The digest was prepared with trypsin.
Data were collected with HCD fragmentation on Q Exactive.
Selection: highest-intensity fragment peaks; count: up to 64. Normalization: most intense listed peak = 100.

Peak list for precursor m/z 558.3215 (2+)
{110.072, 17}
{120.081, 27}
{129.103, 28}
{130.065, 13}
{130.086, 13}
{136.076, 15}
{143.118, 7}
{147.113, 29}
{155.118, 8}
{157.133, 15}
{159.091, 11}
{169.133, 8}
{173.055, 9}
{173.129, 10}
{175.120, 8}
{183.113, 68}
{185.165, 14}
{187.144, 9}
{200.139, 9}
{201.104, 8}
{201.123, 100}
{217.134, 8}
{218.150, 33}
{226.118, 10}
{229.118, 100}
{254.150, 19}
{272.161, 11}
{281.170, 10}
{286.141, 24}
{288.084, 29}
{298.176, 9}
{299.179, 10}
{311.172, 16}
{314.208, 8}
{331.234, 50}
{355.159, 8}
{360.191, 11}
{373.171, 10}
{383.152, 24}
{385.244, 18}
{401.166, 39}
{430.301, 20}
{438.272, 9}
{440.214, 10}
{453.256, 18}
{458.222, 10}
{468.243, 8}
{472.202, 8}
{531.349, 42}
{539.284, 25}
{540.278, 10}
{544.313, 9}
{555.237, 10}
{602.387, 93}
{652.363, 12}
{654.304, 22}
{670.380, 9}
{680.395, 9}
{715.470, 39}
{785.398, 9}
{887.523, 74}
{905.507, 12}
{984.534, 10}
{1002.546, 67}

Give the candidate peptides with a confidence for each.
#1 LDGDIATVLAK, 0.99

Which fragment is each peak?
229.12 b2 | 201.12 a2 | 602.39 y6 | 887.52 y9 | 1002.55 y10 | 331.23 y3 | 531.35 y5 | 715.47 y7 | 401.17 b4 | 218.15 y2 | 147.11 y1 | 288.08 internal-DGD | 129.10 y1-H2O | 383.15 b4-H2O | 286.14 b3 | 430.30 y4 | 254.15 internal-ATV-H2O | 385.24 internal-IATV | 130.09 y1-NH3 | 272.16 internal-ATV | 984.53 y10-H2O | 373.17 a4 | 173.06 internal-DG | 200.14 y2-H2O | 785.40 b8 | 314.21 y3-NH3

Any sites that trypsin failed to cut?
No, none.

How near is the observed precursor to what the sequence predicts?
Referenced to the computed m/z of 558.3190, the error is +4.5 ppm.

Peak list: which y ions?
y1, y2, y3, y4, y5, y6, y7, y9 and y10.